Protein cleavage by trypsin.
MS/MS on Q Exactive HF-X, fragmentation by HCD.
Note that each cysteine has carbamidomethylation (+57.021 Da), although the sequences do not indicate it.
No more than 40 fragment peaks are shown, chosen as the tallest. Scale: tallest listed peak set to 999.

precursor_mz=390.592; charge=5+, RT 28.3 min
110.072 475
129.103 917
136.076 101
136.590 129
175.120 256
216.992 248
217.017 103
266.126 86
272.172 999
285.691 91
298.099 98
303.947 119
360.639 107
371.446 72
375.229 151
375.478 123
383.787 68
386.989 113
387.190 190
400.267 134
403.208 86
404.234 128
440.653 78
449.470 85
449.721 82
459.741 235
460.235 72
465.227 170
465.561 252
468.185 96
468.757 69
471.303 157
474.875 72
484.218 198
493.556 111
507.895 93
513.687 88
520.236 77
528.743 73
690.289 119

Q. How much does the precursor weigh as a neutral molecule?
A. From (m/z − 1.00728) × 5 we get 1947.924 Da.

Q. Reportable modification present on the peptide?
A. Nope.

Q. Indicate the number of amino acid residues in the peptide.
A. Its length is 16 residues.

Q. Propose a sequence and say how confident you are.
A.
* HQSDHDCEKLEVAKPR 99%

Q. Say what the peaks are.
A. [(175.120, "y1"), (272.172, "y2"), (136.590, "y2++"), (400.267, "y3"), (471.303, "y4"), (285.691, "y5++"), (266.126, "b2"), (468.185, "b4"), (360.639, "b6++"), (440.653, "b7++"), (690.289, "b11++"), (493.556, "b12+++"), (386.989, "p-H2O^5"), (387.190, "p-NH3^5"), (110.072, "imm. H")]

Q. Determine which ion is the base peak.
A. m/z 272.172: y2, the last 2 residues (PR), charge 1+.

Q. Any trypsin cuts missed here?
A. 1, located after K9.